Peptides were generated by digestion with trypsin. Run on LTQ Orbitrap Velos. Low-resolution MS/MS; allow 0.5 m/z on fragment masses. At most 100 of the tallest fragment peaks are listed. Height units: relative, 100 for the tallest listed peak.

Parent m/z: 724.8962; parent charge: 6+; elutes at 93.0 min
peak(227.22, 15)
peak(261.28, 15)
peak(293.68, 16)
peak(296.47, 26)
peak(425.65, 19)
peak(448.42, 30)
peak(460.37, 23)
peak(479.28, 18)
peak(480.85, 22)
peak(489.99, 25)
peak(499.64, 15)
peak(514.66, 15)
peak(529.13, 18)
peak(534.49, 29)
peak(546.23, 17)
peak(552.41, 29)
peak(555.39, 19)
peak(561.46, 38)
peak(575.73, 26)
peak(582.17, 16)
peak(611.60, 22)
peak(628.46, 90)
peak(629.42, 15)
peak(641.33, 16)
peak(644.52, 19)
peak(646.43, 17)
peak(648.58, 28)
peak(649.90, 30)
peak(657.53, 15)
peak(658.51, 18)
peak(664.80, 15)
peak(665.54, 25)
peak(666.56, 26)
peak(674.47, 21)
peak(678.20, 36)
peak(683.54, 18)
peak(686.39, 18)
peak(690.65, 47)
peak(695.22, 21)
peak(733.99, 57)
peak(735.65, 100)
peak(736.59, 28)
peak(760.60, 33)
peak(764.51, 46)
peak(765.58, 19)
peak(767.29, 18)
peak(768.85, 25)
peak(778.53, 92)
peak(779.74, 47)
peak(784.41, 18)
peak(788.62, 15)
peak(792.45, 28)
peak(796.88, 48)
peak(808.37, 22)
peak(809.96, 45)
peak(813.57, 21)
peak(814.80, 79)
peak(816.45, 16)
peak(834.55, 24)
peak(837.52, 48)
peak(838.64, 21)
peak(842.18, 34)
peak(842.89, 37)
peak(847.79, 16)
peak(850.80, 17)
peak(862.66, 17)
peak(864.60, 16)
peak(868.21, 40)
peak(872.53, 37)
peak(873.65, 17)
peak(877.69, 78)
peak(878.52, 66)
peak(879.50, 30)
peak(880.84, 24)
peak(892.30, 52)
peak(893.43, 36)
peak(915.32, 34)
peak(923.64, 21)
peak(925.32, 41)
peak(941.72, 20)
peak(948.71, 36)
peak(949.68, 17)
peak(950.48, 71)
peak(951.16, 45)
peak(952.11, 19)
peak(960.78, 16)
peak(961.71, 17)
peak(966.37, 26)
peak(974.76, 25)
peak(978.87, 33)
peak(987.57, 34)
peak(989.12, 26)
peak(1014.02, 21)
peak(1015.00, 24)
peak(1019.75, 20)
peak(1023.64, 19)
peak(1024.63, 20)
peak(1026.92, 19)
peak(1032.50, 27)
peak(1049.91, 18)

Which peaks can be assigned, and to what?
b2 at 227.22, y4 at 448.42, b9 2+ at 489.99, b5 at 552.41, b11 2+ at 582.17, y6 at 648.58, b6 at 665.54, y7 at 735.65, y7 isotope at 736.59, b7 at 778.53, y8 at 834.55, b8 at 877.69, y9 at 948.71, y9 isotope at 949.68, b9 at 978.87, y10 at 1019.75

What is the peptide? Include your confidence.
LLSHTLLVTLAC(+57.02)HLPNDFTPAVHASLDKFLANVSTVLTSK
Estimated probability: 99%
Other candidates: none close

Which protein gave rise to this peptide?
Uncharacterized protein (LOC101108797, A0AC11C064), residues 119 to 158 (shared; other genes: 2).

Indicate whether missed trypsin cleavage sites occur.
missed=1; after K28.

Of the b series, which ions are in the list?
b2, b5, b6, b7, b8, b9 and b11.